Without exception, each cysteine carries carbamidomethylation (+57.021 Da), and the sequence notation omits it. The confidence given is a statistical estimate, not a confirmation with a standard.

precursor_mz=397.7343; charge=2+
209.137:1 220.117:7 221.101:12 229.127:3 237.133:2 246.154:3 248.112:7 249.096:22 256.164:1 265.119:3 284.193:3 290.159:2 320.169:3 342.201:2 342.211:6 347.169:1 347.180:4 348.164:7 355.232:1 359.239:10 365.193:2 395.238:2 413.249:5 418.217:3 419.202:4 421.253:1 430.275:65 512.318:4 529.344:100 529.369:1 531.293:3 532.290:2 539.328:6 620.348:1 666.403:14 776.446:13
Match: QHVALAR (0.99)
Modified residues: none
Precursor error: -2.3 ppm
Intensity explained: 82%
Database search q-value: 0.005
Protein: TonB dependent receptor (CCNA_03615, A0A0H3CDK2)
Residues: 197-203
Taxon: Caulobacter vibrioides
Observed mass: 793.454 Da
Peak identities:
209.137 1 internal HV-28
220.117 7 none
221.101 12 none
229.127 3 y2-17
237.133 2 internal HV
246.154 3 y2
248.112 7 b2-18
249.096 22 b2-17
256.164 1 internal ALA
265.119 3 none
284.193 3 none
290.159 2 none
320.169 3 none
342.201 2 none
342.211 6 y3-17
347.169 1 none
347.180 4 b3-18
348.164 7 b3-17
355.232 1 internal VALA
359.239 10 y3
365.193 2 b3
395.238 2 none
413.249 5 y4-17
418.217 3 b4-18
419.202 4 b4-17
421.253 1 internal HVAL
430.275 65 y4
512.318 4 y5-17
529.344 100 y5
529.369 1 none
531.293 3 none
532.290 2 b5-17
539.328 6 none
620.348 1 b6
666.403 14 y6
776.446 13 none

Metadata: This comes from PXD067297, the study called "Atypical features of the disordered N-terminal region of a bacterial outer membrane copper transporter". Origin (species): Caulobacter vibrioides NA1000. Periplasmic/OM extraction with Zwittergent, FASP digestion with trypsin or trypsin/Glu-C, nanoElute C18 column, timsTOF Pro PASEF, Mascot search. Digestion: trypsin. The instrument used was timsTOF Pro.